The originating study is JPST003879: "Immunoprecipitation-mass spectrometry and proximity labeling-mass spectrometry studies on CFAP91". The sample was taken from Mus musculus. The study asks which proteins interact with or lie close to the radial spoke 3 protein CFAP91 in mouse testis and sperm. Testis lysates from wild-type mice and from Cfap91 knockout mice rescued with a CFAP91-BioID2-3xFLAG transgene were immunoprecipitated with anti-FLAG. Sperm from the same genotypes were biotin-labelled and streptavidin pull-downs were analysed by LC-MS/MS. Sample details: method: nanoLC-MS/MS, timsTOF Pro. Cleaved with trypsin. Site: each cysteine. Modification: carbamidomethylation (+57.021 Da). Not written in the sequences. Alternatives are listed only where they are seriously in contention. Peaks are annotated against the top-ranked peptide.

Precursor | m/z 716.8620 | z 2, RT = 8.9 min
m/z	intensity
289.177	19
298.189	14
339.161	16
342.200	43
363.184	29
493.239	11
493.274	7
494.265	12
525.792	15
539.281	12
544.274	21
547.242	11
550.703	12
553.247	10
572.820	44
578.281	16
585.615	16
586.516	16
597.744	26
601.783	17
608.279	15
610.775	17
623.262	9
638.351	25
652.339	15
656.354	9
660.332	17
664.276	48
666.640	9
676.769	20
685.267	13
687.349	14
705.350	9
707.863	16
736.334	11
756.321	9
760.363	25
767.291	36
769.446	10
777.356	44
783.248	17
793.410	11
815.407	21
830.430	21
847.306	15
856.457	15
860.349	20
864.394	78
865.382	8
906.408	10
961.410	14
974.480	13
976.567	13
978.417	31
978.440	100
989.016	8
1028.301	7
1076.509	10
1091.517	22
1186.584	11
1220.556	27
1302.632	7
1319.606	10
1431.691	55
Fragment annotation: 342.200: b3 | 363.184: y3 | 601.783: y11-H2O 2+ | 610.775: y11 2+ | 638.351: b6-H2O | 656.354: b6 | 660.332: y12 2+ | 664.276: y6 | 707.863: precursor-H2O 2+ | 769.446: b7 | 777.356: y7 | 864.394: y8 | 961.410: y9-NH3 | 978.440: y9 | 1091.517: y10 | 1220.556: y11 | 1319.606: y12
Likeliest peptide: IVELNSIGDEDTK 99%
Elemental formula: C60H101N15O25; Monoisotopic mass: 1431.7093 Da; Cleavages seen: 8 of 12; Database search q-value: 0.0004; Neutral mass: 1431.709 Da; Order taken from the database: G8-E10, D11-K13